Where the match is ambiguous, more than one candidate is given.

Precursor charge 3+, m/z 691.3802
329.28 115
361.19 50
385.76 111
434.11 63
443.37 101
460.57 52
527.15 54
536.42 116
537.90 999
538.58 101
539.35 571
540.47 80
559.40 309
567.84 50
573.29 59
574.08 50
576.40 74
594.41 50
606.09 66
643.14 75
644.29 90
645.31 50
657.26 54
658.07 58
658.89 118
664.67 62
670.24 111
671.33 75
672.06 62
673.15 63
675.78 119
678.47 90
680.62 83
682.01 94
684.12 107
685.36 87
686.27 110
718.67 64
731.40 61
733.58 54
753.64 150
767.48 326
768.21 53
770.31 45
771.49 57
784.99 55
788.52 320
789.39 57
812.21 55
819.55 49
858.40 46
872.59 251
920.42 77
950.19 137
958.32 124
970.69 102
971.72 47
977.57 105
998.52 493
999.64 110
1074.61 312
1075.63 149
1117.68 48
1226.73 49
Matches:
1. (+229.16)-GASQASGPLPGPHFPLPGR (confidence 0.99)
Mods: a TMT 6/10/11-plex tag on the N-terminus | Molecular formula: C91[13C]4H147N26[15N]O25 | Precursor mass error: +1.0 ppm | Matched intensity: 59% | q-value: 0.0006 | Taxon: Homo sapiens | Order taken from the database: G1-Q4, P12-H13, P15-L16, P17-R19
Identified fragments:
m/z 329.28: y3
m/z 443.37: b8++
m/z 537.90: y10++
m/z 539.35: y5
m/z 540.47: y5 M+1
m/z 567.84: b11-H2O++
m/z 573.29: b4
m/z 594.41: y11++
m/z 643.14: y12++
m/z 644.29: b5
m/z 645.31: b5 M+1
m/z 686.27: y6
m/z 731.40: b6
m/z 767.48: b14++
m/z 771.49: b7-NH3
m/z 788.52: b7
m/z 789.39: b7 M+1
m/z 872.59: b16++
m/z 920.42: y8
m/z 977.57: y9
m/z 998.52: b9
m/z 999.64: b9 M+1
m/z 1074.61: y10
m/z 1075.63: y10 M+1

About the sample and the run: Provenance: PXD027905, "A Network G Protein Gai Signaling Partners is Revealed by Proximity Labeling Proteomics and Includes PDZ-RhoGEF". Derived from Homo sapiens. Enzymatic digestion was performed using trypsin. Instrument and fragmentation method: Orbitrap Fusion, CID. Low-resolution MS/MS; allow 0.5 m/z on fragment masses.